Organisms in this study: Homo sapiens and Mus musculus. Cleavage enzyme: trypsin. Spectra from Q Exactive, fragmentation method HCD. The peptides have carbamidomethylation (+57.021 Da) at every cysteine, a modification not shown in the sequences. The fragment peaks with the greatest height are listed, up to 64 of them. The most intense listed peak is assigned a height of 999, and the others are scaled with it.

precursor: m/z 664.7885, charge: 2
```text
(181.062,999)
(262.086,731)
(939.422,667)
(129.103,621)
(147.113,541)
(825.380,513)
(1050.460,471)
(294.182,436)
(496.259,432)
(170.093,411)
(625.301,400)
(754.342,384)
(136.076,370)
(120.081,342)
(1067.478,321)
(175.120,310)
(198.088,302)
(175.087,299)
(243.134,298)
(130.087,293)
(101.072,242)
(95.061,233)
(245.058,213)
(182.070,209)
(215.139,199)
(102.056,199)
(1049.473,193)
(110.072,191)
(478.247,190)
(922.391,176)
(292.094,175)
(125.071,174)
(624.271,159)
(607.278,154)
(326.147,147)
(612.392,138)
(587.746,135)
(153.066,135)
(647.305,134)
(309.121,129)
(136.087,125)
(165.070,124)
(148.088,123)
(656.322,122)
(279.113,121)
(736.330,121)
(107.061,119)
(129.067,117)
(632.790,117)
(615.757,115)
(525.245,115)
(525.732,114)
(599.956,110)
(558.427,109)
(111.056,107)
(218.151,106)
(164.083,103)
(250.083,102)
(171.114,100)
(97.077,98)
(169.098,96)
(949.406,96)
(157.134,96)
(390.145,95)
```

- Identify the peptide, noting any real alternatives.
  NM[Oxidation]QNAEEW[Oxidation]FK
How sure: probable
Close rivals: -

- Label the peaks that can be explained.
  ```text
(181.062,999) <unassigned>
(262.086,731) <b2>
(939.422,667) <y7>
(129.103,621) <y1-H2O>
(147.113,541) <y1>
(825.380,513) <y6>
(1050.460,471) <y8-NH3>
(294.182,436) <y2>
(496.259,432) <y3>
(170.093,411) <unassigned>
(625.301,400) <y4>
(754.342,384) <y5>
(136.076,370) <unassigned>
(120.081,342) <imm(F)>
(1067.478,321) <y8>
(175.120,310) <unassigned>
(198.088,302) <b2-CH4SO>
(175.087,299) <unassigned>
(243.134,298) <unassigned>
(130.087,293) <y1-NH3>
(101.072,242) <imm(Q)>
(95.061,233) <unassigned>
(245.058,213) <b2-NH3>
(182.070,209) <unassigned>
(215.139,199) <unassigned>
(102.056,199) <imm(E)>
(1049.473,193) <y8-H2O>
(110.072,191) <unassigned>
(478.247,190) <y3-H2O>
(922.391,176) <y7-NH3>
(292.094,175) <unassigned>
(125.071,174) <unassigned>
(624.271,159) <unassigned>
(607.278,154) <unassigned>
(326.147,147) <b3-CH4SO>
(612.392,138) <unassigned>
(587.746,135) <unassigned>
(153.066,135) <unassigned>
(647.305,134) <unassigned>
(309.121,129) <unassigned>
(136.087,125) <unassigned>
(165.070,124) <unassigned>
(148.088,123) <unassigned>
(656.322,122) <unassigned>
(279.113,121) <unassigned>
(736.330,121) <y5-H2O>
(107.061,119) <unassigned>
(129.067,117) <unassigned>
(632.790,117) <parent-CH4SO²⁺>
(615.757,115) <unassigned>
(525.245,115) <y8-H2O²⁺>
(525.732,114) <y8-NH3²⁺>
(599.956,110) <unassigned>
(558.427,109) <unassigned>
(111.056,107) <unassigned>
(218.151,106) <unassigned>
(164.083,103) <unassigned>
(250.083,102) <unassigned>
(171.114,100) <unassigned>
(97.077,98) <unassigned>
(169.098,96) <unassigned>
(949.406,96) <unassigned>
(157.134,96) <unassigned>
(390.145,95) <b3>
```

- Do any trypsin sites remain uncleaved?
  Count: 0.

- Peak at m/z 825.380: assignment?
  m/z 825.380 is identified as y6, representing the last 6 residues (AEEWFK), charge 1+.

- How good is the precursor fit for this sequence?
  The calculated value is m/z 664.7824, and the resulting error is +9.1 ppm.

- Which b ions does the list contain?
  b2 and b3.